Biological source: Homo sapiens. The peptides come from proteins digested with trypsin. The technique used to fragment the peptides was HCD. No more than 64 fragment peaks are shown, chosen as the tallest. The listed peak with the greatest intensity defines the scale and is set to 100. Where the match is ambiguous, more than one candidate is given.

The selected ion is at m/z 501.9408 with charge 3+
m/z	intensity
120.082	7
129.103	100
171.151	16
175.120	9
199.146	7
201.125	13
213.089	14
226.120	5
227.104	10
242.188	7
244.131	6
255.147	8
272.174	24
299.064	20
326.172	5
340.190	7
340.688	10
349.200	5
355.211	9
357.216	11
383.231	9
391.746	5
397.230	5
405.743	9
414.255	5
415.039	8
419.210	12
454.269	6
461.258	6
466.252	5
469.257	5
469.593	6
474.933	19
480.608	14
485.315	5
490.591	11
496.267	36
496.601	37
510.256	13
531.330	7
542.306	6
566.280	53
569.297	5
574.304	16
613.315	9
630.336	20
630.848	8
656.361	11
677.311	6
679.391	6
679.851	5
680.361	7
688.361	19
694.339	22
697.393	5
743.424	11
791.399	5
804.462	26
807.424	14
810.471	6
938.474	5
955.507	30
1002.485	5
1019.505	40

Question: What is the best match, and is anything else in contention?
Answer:
1) KDIKPDLQFM(ox)PR - 0.99

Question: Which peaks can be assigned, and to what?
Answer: F immonium (120.082), y1 (175.120), int PD (213.089), b2-H2O (226.120), b2-NH3 (227.104), int IK (242.188), b2 (244.131), y2-NH3 (255.147), y2 (272.174), int PDL (326.172), b3-NH3 (340.190), b6-NH3 2+ (340.688), b6 2+ (349.200), y3-CH4SO (355.211), b3 (357.216), b7-NH3 2+ (397.230), b7 2+ (405.743), y3 (419.210), int DIKP (454.269), b8-NH3 2+ (461.258), p-CH4SO 3+ (480.608), b4 (485.315), p-NH3 3+ (496.267), p-NH3 3+ 13C (496.601), y8 2+ (510.256), y9-CH4SO 2+ (542.306), y4 (566.280), y9 2+ (574.304), y10 2+ (630.848), y11-CH4SO 2+ (656.361), y5-NH3 (677.311), y11-NH3 2+ (679.851), b6-NH3 (680.361), y11 2+ (688.361), y5 (694.339), b6 (697.393), y6-CH4SO (743.424), y6 (807.424), b7 (810.471), y8-CH4SO (955.507), y8-NH3 (1002.485), y8 (1019.505)

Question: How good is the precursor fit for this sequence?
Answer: With a calculated m/z of 501.9378, the error comes to +6.0 ppm.